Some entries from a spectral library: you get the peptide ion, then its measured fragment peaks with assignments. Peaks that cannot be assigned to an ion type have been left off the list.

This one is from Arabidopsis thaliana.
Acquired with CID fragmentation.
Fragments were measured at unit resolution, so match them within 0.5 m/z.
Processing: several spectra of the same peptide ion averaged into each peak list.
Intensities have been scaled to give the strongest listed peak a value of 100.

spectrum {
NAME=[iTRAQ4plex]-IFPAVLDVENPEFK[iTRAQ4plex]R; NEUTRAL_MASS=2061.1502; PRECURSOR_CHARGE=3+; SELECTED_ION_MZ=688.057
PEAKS
- Masse 297.80 Int. 3 <y3(2+)>
- Masse 467.97 Int. 23 <y6(2+)>
- Masse 581.99 Int. 64 <y8(2+)>
- Masse 602.52 Int. 2 <y14(3+)>
- Masse 672.45 Int. 11 <b5>
- Masse 723.44 Int. 2 <y4>
- Masse 745.60 Int. 4 <y11(2+)>
- Masse 781.17 Int. 7 <y12(2+)>
- Masse 785.56 Int. 4 <b6>
- Masse 820.57 Int. 19 <y5>
- Masse 821.58 Int. 10 <y5 iso1>
- Masse 829.69 Int. 100 <y13(2+)>
- Masse 903.22 Int. 73 <y14(2+)>
- Masse 934.58 Int. 8 <y6>
- Masse 944.75 Int. 5 <b14(2+)>
- Masse 1063.55 Int. 6 <y7>
- Masse 1064.59 Int. 3 <y7 iso1>
- Masse 1128.66 Int. 5 <b9>
- Masse 1162.60 Int. 4 <y8>
- Masse 1277.67 Int. 2 <y9>
- Masse 1278.79 Int. 2 <y9 iso1>
- Masse 1390.83 Int. 1 <y10>
}
Conf.: 99%

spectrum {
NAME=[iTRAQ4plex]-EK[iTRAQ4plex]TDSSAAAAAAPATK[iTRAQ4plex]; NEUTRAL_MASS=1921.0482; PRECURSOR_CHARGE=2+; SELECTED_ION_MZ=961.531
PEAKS
- Masse 392.29 Int. 15 <y2>
- Masse 393.39 Int. 2 <y2 iso1>
- Masse 463.37 Int. 6 <y3>
- Masse 610.95 Int. 13 <b10(2+)>
- Masse 613.37 Int. 4 <y5-H2O>
- Masse 629.41 Int. 5 <b3-H2O>
- Masse 702.49 Int. 23 <y6>
- Masse 773.49 Int. 24 <y7>
- Masse 825.09 Int. 28 <y15(2+)>
- Masse 831.56 Int. 4 <b5-H2O>
- Masse 844.55 Int. 19 <y8>
- Masse 845.54 Int. 6 <y8 iso1>
- Masse 915.62 Int. 15 <y9>
- Masse 916.53 Int. 7 <y9 iso1>
- Masse 936.57 Int. 3 <b6>
- Masse 952.43 Int. 25 <prec-H2O(2+)>
- Masse 979.64 Int. 2 <a7>
- Masse 990.55 Int. 3 <b7-NH3>
- Masse 1007.50 Int. 15 <b7>
- Masse 1008.51 Int. 5 <b7 iso1>
- Masse 1073.63 Int. 6 <y11>
- Masse 1078.58 Int. 27 <b8>
- Masse 1142.56 Int. 3 <y12-H2O>
- Masse 1149.58 Int. 36 <b9>
- Masse 1150.63 Int. 12 <b9 iso1>
- Masse 1160.66 Int. 41 <y12>
- Masse 1161.68 Int. 16 <y12 iso1>
- Masse 1220.65 Int. 36 <b10>
- Masse 1221.59 Int. 14 <b10 iso1>
- Masse 1273.65 Int. 4 <b11-H2O>
- Masse 1275.68 Int. 7 <y13>
- Masse 1276.75 Int. 2 <y13 iso1>
- Masse 1291.70 Int. 52 <b11>
- Masse 1292.69 Int. 28 <b11 iso1>
- Masse 1334.77 Int. 2 <a12>
- Masse 1345.76 Int. 3 <b12-NH3>
- Masse 1362.67 Int. 100 <b12>
- Masse 1376.73 Int. 7 <y14>
- Masse 1377.71 Int. 3 <y14 iso1>
- Masse 1530.85 Int. 7 <b14>
- Masse 1531.84 Int. 4 <b14 iso1>
- Masse 1614.89 Int. 3 <b15-NH3>
}
Conf.: 99%